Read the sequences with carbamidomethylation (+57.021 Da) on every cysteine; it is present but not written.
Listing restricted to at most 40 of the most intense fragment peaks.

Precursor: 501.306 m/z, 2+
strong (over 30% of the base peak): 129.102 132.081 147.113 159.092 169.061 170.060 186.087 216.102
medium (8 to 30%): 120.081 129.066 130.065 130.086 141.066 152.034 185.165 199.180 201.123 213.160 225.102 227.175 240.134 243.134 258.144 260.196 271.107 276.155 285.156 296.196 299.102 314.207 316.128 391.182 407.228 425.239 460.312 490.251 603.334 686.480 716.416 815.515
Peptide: WEIISILK (almost certain, 99%)
Formula: C49H80N10O12 | Matched intensity: 31% | Backbone bonds with an ion: 5 of 7 | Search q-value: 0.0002 | Organism: Treponema denticola | Observed mass: 1000.597 Da | Order taken from the database: S5-I6
Annotated peaks: 147.113 (y1) | 260.196 (y2) | 460.312 (y4) | 686.480 (y6) | 815.515 (y7) | 316.128 (b2) | 129.102 (y1-H2O) | 130.086 (y1-NH3) | 296.196 (internal IIS-H2O) | 314.207 (internal IIS) | 159.092 (W immonium)

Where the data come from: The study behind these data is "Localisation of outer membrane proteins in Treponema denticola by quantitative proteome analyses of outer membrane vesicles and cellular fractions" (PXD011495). Biological source: Treponema denticola ATCC 35405. The sample: strain: ATCC 35405. The proteins underwent trypsin digestion. Spectrometer: Q Exactive.